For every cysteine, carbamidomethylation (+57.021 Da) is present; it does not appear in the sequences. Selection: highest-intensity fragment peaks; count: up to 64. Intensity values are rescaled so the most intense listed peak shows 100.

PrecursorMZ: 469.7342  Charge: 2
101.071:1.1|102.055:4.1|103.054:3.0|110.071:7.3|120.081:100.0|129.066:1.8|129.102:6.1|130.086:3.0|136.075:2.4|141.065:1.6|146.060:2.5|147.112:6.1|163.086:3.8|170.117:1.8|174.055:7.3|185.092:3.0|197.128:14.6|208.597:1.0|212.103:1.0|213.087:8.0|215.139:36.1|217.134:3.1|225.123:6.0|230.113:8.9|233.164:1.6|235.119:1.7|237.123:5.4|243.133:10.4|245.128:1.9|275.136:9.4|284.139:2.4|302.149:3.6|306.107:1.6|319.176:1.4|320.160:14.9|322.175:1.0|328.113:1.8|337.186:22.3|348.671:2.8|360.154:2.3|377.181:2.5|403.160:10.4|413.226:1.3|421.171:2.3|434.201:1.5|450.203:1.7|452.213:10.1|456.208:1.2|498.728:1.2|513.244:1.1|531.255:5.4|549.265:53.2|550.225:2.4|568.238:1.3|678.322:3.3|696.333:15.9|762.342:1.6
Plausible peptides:
1. ELFPDW[+3.9949]K, 90%
PTMs: oxidation to kynurenine on W6 | Bonds covered: 5 of 6 | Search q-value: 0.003 | Protein match: Electron transfer flavoprotein-ubiquinone oxidoreductase, mitochondrial (ETFDH, Q16134) | Residues: 126-132 | Species: Homo sapiens | Precursor neutral mass: 937.454 Da
Fragment assignments: 102.055 (a1), 120.081 (immonium F), 129.102 (y1-H2O), 130.086 (y1-NH3), 147.112 (y1), 185.092 (int. PD-CO), 213.087 (int. PD), 215.139 (a2), 217.134 (int. FP-CO), 225.123 (b2-H2O), 243.133 (b2), 245.128 (int. FP), 275.136 (y4++), 306.107 (int. DW[+3.9949]), 319.176 (y2-H2O), 320.160 (y2-NH3), 337.186 (y2), 348.671 (y5++), 360.154 (int. FPD), 403.160 (int. PDW[+3.9949]), 434.201 (y3-H2O), 452.213 (y3), 531.255 (y4-H2O), 549.265 (y4), 550.225 (int. FPDW[+3.9949]), 678.322 (y5-H2O), 696.333 (y5)

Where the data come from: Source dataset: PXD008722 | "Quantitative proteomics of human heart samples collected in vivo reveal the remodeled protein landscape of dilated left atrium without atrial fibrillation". In terms of species, the sample is from Homo sapiens. The sample was digested using trypsin. Acquisition details: instrument Q Exactive, fragmentation HCD.